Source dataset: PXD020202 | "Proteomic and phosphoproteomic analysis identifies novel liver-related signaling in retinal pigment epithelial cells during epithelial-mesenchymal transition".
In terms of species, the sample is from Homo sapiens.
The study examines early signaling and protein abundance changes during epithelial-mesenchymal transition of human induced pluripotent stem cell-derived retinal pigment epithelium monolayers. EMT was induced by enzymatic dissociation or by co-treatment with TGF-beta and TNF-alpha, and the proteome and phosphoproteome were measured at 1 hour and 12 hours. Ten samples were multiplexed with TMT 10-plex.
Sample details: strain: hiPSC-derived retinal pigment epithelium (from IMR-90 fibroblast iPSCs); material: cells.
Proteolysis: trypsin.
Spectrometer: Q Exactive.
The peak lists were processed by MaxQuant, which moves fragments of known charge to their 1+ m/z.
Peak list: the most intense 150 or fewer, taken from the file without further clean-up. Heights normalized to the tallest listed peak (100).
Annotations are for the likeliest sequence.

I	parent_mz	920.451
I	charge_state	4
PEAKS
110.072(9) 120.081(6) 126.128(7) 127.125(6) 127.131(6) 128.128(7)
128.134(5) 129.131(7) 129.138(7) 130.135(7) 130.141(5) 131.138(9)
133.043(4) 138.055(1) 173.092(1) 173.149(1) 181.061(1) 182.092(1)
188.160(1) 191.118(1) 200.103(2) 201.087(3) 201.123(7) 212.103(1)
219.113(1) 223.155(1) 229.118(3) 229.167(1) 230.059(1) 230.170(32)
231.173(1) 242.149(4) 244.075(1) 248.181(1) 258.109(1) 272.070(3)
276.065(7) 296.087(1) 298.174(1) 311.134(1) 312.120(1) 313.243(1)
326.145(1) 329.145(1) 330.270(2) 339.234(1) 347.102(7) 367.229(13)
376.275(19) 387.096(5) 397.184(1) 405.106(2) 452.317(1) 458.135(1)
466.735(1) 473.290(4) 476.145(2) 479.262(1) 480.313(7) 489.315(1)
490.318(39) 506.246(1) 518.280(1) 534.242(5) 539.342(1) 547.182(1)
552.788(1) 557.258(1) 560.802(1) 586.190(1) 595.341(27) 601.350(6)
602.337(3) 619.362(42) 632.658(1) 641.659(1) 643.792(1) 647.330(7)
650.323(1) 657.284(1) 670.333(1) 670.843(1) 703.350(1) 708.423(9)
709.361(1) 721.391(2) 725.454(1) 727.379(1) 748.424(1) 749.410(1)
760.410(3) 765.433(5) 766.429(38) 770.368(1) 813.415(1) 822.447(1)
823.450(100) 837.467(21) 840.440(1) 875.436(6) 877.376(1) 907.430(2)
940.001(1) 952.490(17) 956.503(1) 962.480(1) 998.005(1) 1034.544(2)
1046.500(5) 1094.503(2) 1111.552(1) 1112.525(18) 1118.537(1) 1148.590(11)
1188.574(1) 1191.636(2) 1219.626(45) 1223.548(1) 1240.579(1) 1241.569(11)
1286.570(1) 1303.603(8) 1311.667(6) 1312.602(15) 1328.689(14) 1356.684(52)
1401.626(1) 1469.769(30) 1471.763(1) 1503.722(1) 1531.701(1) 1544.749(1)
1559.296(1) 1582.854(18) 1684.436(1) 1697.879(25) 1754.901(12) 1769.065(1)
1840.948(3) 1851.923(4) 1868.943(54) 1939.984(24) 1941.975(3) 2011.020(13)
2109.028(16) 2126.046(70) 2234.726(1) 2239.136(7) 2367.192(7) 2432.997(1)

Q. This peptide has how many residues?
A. 29 residues in total.

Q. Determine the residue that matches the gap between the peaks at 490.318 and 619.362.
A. Measured gap 129.044 versus residue mass 129.043: a match to glutamate (E).

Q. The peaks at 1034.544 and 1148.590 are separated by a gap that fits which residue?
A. The step is 114.046; asparagine (N) has residue mass 114.043 and matches it.

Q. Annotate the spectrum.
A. 376.275 is y1; 490.318 is y2; 619.362 is y3; 766.429 is y4; 837.467 is y5; 952.490 is y6; 1112.525 is y7; 1241.569 is y8; 1312.602 is y9; 367.229 is b1; 480.313 is b2; 595.341 is b3; 298.174 is b3 2+; 708.423 is b4; 823.450 is b5; 1034.544 is b7; 1148.590 is b8; 1219.626 is b9; 1356.684 is b10; 1469.769 is b11; 1582.854 is b12; 1697.879 is b13; 1754.901 is b14; 1868.943 is b15; 1939.984 is b16; 647.330 is b16 3+; 2011.020 is b17; 2126.046 is b18; 2239.136 is b19; 2367.192 is b20; 813.415 is b21 3+; 473.290 is y2-NH3; 601.350 is y3-H2O; 602.337 is y3-NH3; 748.424 is y4-H2O; 749.410 is y4-NH3; 1094.503 is y7-H2O; 1223.548 is y8-H2O; 670.333 is b10-NH3 2+; 840.440 is b13-H2O 2+; 1851.923 is b15-NH3; 2109.028 is b18-NH3; 1111.552 is b19-NH3 2+; 339.234 is a1; 452.317 is a2; 1191.636 is a9; 1328.689 is a10; 1840.948 is a15; 173.092 is internal AE-CO; 191.118 is internal AF-CO; 200.103 is internal QA; 201.087 is internal AE; 201.123 is internal ID-CO; 212.103 is internal PN; 219.113 is internal AF; 229.118 is internal ID; 242.149 is internal LQ; 258.109 is internal AAD; 276.065 is internal C[Carbamidomethyl]D; 311.134 is internal QAE-H2O; 326.145 is internal PNN; 329.145 is internal QAE; 347.102 is internal C[Carbamidomethyl]DA; 387.096 is internal EC[Carbamidomethyl]D-H2O; 397.184 is internal PNNA; 405.106 is internal EC[Carbamidomethyl]D; 476.145 is internal AEC[Carbamidomethyl]D; 479.262 is internal HILD; 534.242 is internal PNNAH; 110.072 is imm H; 120.081 is imm F; 133.043 is imm C(cam); 230.170 is whole tag; 126.128 is tag reporter; 127.125 is tag reporter; 127.131 is tag reporter; 128.128 is tag reporter; 128.134 is tag reporter; 129.131 is tag reporter; 129.138 is tag reporter; 130.135 is tag reporter; 130.141 is tag reporter; 131.138 is tag reporter; 231.173 is whole tag M+1

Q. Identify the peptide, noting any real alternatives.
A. [TMT6plex]-HIDIDPNNAHILDGNAADLQAEC[Carbamidomethyl]DAFENK[TMT6plex] - confident, 99%

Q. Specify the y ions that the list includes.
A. y1, y2, y3, y4, y5, y6, y7, y8 and y9.

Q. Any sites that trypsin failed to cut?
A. Count: 0.

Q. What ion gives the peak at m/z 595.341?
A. m/z 595.341 is assigned as b3, that is, the first 3 residues (HID), charge 1+.

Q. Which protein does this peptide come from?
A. Glucosamine-6-phosphate deaminase 2 (GNPDA2, Q8TDQ7), residues 96 to 124.